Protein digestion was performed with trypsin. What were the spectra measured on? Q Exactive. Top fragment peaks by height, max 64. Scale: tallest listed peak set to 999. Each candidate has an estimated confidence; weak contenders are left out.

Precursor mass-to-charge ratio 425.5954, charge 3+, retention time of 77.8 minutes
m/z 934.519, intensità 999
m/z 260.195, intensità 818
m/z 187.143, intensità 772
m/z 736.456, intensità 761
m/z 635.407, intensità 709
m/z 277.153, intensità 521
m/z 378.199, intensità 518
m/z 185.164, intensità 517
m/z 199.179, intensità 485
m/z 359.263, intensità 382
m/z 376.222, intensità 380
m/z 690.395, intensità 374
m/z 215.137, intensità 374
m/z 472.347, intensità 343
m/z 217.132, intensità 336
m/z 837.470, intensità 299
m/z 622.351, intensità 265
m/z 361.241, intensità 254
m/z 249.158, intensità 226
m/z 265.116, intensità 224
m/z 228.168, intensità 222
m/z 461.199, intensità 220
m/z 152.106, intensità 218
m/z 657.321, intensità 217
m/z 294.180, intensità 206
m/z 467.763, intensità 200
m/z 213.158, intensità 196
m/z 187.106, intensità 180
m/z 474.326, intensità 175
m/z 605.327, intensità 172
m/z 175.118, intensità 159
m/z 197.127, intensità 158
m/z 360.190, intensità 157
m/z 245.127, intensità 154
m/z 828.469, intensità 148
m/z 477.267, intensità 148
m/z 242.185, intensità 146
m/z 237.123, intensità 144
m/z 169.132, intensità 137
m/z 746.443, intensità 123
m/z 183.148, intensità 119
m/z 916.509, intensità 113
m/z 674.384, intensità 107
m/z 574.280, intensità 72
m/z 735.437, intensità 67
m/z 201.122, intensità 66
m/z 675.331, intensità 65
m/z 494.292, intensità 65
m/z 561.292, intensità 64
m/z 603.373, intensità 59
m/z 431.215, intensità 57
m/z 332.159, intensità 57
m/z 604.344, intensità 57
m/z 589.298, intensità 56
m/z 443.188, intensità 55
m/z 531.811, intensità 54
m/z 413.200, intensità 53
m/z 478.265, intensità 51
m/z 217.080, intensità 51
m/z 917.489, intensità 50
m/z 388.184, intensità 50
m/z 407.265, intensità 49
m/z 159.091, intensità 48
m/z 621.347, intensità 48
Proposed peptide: IVKPFSELTIK
Conf.: 99%
PTMs: none | Precursor mass error: -0.2 ppm | Cleavages seen: 8 of 10 | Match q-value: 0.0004 | Observed mass: 1273.764 Da | Stretches of unproven order: I1-V2, I10-K11
Explained peaks: 185.16 -> a2, 213.16 -> b2, 242.19 -> y2-18, 260.20 -> y2, 332.16 -> int PFS, 361.24 -> y3, 461.20 -> int PFSE, 467.76 -> y8(2+), 474.33 -> y4, 531.81 -> y9(2+), 574.28 -> int PFSEL, 603.37 -> y5, 675.33 -> int PFSELT, 690.40 -> y6, 837.47 -> y7, 916.51 -> y8-18, 917.49 -> y8-17, 934.52 -> y8